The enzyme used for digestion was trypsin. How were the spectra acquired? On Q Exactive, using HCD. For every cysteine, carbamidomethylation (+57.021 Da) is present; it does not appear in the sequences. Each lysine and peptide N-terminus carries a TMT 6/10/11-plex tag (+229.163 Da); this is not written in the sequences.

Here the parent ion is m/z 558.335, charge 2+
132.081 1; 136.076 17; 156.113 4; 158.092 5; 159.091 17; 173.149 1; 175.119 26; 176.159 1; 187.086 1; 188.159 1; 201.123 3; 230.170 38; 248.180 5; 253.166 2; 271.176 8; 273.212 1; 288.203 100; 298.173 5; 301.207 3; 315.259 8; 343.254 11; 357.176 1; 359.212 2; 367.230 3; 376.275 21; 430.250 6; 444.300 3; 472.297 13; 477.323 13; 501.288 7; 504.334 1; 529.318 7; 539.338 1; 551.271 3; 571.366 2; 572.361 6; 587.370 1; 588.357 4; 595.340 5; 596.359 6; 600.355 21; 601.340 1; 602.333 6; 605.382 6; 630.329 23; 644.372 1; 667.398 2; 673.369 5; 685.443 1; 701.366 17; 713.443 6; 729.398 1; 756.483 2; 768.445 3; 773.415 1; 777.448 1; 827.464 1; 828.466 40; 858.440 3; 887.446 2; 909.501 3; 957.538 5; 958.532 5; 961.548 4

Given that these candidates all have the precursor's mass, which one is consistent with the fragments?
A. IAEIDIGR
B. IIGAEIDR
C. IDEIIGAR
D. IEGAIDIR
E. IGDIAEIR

It's D: IEGAIDIR.

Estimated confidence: 99%
Peaks accounted for:
158.092 y1-NH3
175.119 y1
230.170 intact tag
271.176 y2-NH3
288.203 y2
315.259 a1
343.254 b1
357.176 int(GAID)
444.300 a2
472.297 b2
529.318 b3
572.361 a4
600.355 b4
644.372 y6
685.443 a5
713.443 b5
773.415 y7
828.466 b6